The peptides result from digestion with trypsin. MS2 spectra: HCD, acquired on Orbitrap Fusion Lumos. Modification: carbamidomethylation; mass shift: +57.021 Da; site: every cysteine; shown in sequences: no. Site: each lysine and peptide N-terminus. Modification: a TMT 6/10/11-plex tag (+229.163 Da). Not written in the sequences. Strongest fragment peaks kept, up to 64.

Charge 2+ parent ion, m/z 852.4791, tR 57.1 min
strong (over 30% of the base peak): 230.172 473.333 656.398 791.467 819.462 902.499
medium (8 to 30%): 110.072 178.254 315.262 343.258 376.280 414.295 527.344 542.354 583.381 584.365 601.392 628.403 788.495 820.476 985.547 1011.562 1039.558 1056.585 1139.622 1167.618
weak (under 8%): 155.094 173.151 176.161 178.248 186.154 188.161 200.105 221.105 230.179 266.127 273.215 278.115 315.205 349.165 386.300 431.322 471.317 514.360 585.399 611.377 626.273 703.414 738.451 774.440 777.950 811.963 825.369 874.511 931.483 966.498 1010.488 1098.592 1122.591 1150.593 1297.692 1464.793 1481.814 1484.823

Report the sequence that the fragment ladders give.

For precursor m/z 852.4791 and charge 2+: neutral mass 1702.944 Da.

y ions read from the C-terminal end; the starting point is water plus a proton (19.018):
y1 376.280: +357.262 = K(+229.16)
y2 473.333: +97.053 = P
y3 601.392: +128.059 = Q
y4 738.451: +137.059 = H
Going from the last y ion to the whole peptide (MH+): 965.50 = a stretch of undetermined residues

b series, read from the N-terminus, beginning at a proton (1.007):
b1 343.258: +342.251 = L/I with the terminal +229.16
b2 414.295: +71.037 = A
b3 542.354: +128.059 = Q
b4 656.398: +114.044 = N
b5 819.462: +163.064 = Y
b6 966.498: +147.036 = M(+15.99)

Peptide matched to the spectrum: LAQNYM(+15.99)HQPK, computed mass 1702.923 Da. Telling L from I takes more than these masses.

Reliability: 0.99
Identified fragments:
H immonium: 110.072
AQ internal: 200.105
cleaved tag: 230.172
HQ internal: 266.127
NY internal: 278.115
a1: 315.262
b1: 343.258
y1: 376.280
a2: 386.300
b2: 414.295
y2: 473.333
a3: 514.360
b3: 542.354
y3-18: 583.381
y3-17: 584.365
y3: 601.392
a4: 628.403
b4: 656.398
y4: 738.451
a5: 791.467
b5: 819.462
precursor-64(2+): 820.476
b6-64: 902.499
b6: 966.498
b7-64: 1039.558
y7-64: 1098.592
b8-64: 1167.618
y9-64: 1297.692